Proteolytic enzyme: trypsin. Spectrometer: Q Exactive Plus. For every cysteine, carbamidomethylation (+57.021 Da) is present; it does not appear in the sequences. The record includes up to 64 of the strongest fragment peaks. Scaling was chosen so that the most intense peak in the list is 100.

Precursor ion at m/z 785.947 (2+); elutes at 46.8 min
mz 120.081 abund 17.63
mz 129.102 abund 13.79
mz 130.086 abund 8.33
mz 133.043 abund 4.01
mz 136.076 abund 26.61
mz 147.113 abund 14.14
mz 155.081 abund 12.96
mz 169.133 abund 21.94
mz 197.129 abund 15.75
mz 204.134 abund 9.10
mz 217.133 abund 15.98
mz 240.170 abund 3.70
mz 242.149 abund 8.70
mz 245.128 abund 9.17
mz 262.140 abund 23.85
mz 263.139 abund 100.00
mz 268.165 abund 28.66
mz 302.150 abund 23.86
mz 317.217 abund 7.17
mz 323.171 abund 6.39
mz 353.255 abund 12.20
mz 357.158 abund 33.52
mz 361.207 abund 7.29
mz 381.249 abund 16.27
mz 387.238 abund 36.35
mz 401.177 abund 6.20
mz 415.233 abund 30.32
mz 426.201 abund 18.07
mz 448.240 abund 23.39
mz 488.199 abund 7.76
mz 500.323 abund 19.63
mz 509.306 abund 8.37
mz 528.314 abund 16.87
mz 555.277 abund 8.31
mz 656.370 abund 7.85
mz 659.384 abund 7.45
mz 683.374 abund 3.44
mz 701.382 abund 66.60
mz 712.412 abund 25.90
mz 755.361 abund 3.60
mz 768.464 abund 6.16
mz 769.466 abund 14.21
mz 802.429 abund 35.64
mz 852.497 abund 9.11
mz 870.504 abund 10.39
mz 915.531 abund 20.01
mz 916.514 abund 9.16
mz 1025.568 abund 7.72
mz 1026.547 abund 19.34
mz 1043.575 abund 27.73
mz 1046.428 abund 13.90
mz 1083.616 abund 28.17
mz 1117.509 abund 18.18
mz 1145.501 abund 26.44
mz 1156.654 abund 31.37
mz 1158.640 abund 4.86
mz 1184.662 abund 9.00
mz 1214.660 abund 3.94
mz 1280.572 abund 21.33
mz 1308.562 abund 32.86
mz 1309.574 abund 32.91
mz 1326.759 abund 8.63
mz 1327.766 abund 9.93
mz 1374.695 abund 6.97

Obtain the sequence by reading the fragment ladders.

Given a precursor m/z of 785.947 and a charge of 2+, the neutral mass equals 1569.879 Da.

Here is the y series, read from the C-terminus and starting from water plus a proton (19.018):
y1 147.113: +128.095 = K
y2 262.140: +115.027 = D
y3 361.207: +99.067 = V
y4 448.240: +87.033 = S
y ion 701.382: +253.142 = possibly P + R
y ion 802.429: +101.047 = T
y ion 1043.575: +241.146 = possibly L/I + Q
y ion 1156.654: +113.079 = L/I
y ion 1326.759: +170.105 = possibly A + V, or G + L/I
From the final y ion to the whole peptide (MH+): 244.13 = possibly F + P, or L/I + M

In the b series, reading runs from the N-terminus and begins at a proton (1.007):
b2 245.128: +244.121 = possibly F + P, or L/I + M
b3 302.150: +57.022 = G
b4 415.233: +113.083 = L/I
b5 528.314: +113.081 = L/I
b6 656.370: +128.056 = Q
b7 769.466: +113.096 = L/I
b8 870.504: +101.038 = T

These steps get as far as <244.121>GLLQLT<253.142>SVDK, leaving the gaps open. L is written for L/I.

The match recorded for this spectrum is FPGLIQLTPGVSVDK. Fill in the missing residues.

FP accounts for the 244.121 gap (calc. 244.121).
PGV accounts for the 253.142 gap (calc. 253.143).
Calculated mass 1569.877 Da; observed 1569.879 Da.

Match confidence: very high
Interpreted peaks:
mz,ion
147.11,y1
262.14,y2
361.21,y3
448.24,y4
701.38,y7
802.43,y8
1043.58,y10
1156.65,y11
1326.76,y13
712.41,y14^2
245.13,b2
302.15,b3
415.23,b4
528.31,b5
656.37,b6
769.47,b7
870.50,b8
129.10,y1-18
130.09,y1-17
683.37,y7-18
1025.57,y10-18
1026.55,y10-17
852.50,b8-18
217.13,a2
387.24,a4
500.32,a5
155.08,internal PG
242.15,internal IQ
268.17,internal PGL
381.25,internal PGLI
509.31,internal PGLIQ
555.28,internal PGVSVD
120.08,immonium F
1327.77,y13+i